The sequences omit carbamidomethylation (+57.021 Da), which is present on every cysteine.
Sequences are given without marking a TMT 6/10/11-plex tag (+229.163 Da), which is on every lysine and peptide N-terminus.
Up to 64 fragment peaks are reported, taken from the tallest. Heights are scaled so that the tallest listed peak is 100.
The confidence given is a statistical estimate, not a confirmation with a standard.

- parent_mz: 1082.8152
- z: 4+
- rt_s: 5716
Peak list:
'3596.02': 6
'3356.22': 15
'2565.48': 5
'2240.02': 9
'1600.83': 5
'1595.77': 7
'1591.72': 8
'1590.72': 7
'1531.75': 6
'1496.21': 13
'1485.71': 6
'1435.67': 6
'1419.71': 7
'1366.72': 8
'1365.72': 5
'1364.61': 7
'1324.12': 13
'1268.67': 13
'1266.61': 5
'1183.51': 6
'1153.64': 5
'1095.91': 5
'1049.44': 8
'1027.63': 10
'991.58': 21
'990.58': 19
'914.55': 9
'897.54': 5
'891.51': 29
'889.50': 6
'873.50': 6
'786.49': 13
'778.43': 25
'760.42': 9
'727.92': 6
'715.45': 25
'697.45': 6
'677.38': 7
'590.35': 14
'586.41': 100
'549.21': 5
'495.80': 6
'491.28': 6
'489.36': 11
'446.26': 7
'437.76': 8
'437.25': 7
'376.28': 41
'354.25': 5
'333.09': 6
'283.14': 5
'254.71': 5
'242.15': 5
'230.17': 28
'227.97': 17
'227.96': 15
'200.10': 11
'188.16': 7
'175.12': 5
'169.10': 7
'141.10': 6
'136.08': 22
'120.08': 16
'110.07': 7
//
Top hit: FGGVSTIVYDCGLPANTDYDRDPVFAQILQAEPLK, very strong
Error: +1.8 ppm | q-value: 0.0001 | Observed mass: 4327.232 Da | Residues whose order the peaks leave open: F1-G3, C11-G12, P14-I28
Peak labels:
376.28	y1 +K
489.36	y2 +L
586.41	y3 +P
715.45	y4 +E
786.49	y5 +A
914.55	y6 +Q
1027.63	y7 +L
1365.72	y22 2+
491.28	b3 +FGG
590.35	b4 +V
677.38	b5 +S
778.43	b6 +T
891.51	b7 +I
990.58	b8 +V
1153.64	b9 +Y
1268.67	b10 +D
1485.71	b12 +CG
697.45	y4-H2O
760.42	b6-H2O
873.50	b7-H2O
141.10	PA-CO internal
169.10	PA internal
200.10	AQ internal
242.15	QI internal
283.14	PAN internal
333.09	DCG internal
120.08	imm F
136.08	imm Y
230.17	cleaved tag
991.58	b8 13C

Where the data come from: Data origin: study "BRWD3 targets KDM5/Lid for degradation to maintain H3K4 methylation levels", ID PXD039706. In terms of species, the sample is from Drosophila melanogaster. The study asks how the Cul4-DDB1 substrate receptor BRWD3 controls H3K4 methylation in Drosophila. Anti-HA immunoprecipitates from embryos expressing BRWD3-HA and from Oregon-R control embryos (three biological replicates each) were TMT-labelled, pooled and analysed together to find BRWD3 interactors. Digested with trypsin. The mass spectrometer used was Orbitrap Fusion, with HCD as the fragmentation method.